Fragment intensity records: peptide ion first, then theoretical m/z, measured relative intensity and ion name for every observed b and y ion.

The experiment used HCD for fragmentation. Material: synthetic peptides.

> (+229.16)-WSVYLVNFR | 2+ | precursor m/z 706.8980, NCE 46
175.119   68 "y1"
322.187   21 "y2"
416.250   38 "b1"
436.230   11 "y3"
503.282   79 "b2"
535.299   13 "y4"
602.350   100 "b3"
648.383   9 "y5"
765.413   92 "b4"
811.446   10 "y6"
878.497   24 "b5"
910.515   6 "y7"
977.566   2 "b6"
997.547   14 "y8"

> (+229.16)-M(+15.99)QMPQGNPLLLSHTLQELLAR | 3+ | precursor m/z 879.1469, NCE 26
636.305   50 "b3"
943.557   50 "y8"
1032.480   100 "b7"
1080.616   50 "y9"
1167.648   100 "y10"
1280.732   50 "y11"

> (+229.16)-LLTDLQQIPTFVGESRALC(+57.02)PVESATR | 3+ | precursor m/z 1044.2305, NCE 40
175.119   30 "y1"
276.167   4 "y2"
343.254   56 "b1"
347.204   4 "y3"
434.236   30 "y4"
456.338   28 "b2"
557.386   13 "b3"
563.278   4 "y5"
630.330   2 "y11^2+"
672.413   100 "b4"
673.846   21 "y12^2+"
759.400   17 "y7"
766.878   3 "y14^2+"
785.497   35 "b5"
816.412   3 "y15^2+"
889.946   3 "y16^2+"
913.556   37 "b6"
919.430   10 "y8"
940.470   1 "y17^2+"
988.997   23 "y18^2+"
1032.514   9 "y9"
1041.614   36 "b7"
1045.539   7 "y19^2+"
1103.551   17 "y10"
1109.568   5 "y20^2+"
1154.698   11 "b8"
1173.597   6 "y21^2+"
1230.139   23 "y22^2+"
1287.653   6 "y23^2+"
1338.177   4 "y24^2+"
1346.685   2 "y12"
1394.719   5 "y25^2+"
1478.786   3 "b25^2+"

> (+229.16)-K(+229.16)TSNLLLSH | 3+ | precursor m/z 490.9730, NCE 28
156.077   57 "y1"
243.109   25 "y2"
356.193   4 "y3"
445.279   14 "b4^2+"
501.821   60 "b5^2+"
558.363   100 "b6^2+"
614.905   73 "b7^2+"
658.421   60 "b8^2+"
1002.635   1 "b5"
1115.719   1 "b6"

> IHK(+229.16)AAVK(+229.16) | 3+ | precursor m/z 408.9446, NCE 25
251.150   30 "b2"
304.708   45 "b3^2+"
340.226   19 "b4^2+"
375.745   25 "b5^2+"
376.276   33 "y1"
425.279   8 "b6^2+"
475.344   36 "y2"
487.842   100 "y5^2+"
546.381   23 "y3"
617.418   34 "y4"

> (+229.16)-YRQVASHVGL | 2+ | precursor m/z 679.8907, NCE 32
189.123   2 "y2"
288.192   2 "y3"
424.253   1 "b5^2+"
425.251   4 "y4"
467.769   5 "b6^2+"
512.283   3 "y5"
536.298   100 "b7^2+"
549.335   1 "b2"
583.320   1 "y6"
585.833   52 "b8^2+"
614.343   22 "b9^2+"
677.393   1 "b3"
776.462   2 "b4"
847.499   3 "b5"
934.531   8 "b6"
1071.590   5 "b7"

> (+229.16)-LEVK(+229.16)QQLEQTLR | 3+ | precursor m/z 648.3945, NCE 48
175.119   100 "y1"
288.203   15 "y2"
343.254   45 "b1"
389.251   12 "y3"
464.815   47 "b4^2+"
472.297   91 "b2"
517.309   31 "y4"
528.845   35 "b5^2+"
571.365   28 "b3"
592.874   39 "b6^2+"
646.352   8 "y5"
649.416   11 "b7^2+"
686.909   3 "y9^2+"
713.937   11 "b8^2+"
736.443   2 "y10^2+"
759.436   11 "y6"
777.966   3 "b9^2+"
887.495   8 "y7"
1015.553   8 "y8"

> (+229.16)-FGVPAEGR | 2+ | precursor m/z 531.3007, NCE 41
175.119   37 "y1"
232.140   85 "y2"
265.140   1 "y5^2+"
361.183   4 "y3"
377.239   18 "b1"
432.220   3 "y4"
434.260   64 "b2"
529.273   41 "y5"
533.328   100 "b3"
628.341   5 "y6"
630.381   4 "b4"
685.363   26 "y7"
701.418   21 "b5"
830.461   9 "b6"

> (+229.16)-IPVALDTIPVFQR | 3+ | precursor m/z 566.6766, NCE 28
175.119   2 "y1"
303.178   1 "y2"
323.687   20 "y5^2+"
343.254   6 "b1"
450.246   5 "y3"
539.375   9 "b3"
549.314   2 "y4"
610.413   30 "b4"
646.367   100 "y5"
723.497   7 "b5"
759.451   3 "y6"
838.524   10 "b6"
860.499   4 "y7"
939.571   14 "b7"
975.526   3 "y8"
1052.655   4 "b8"

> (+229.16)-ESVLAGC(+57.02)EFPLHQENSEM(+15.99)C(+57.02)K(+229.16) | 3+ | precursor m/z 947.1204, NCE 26
704.313   2 "y9^2+"
785.400   2 "b12^2+"
809.382   2 "y11^2+"
849.430   2 "b13^2+"
882.916   1 "y12^2+"
913.951   1 "b14^2+"
947.437   100 "y13^2+"
1075.529   1 "b8"
1222.598   1 "b9"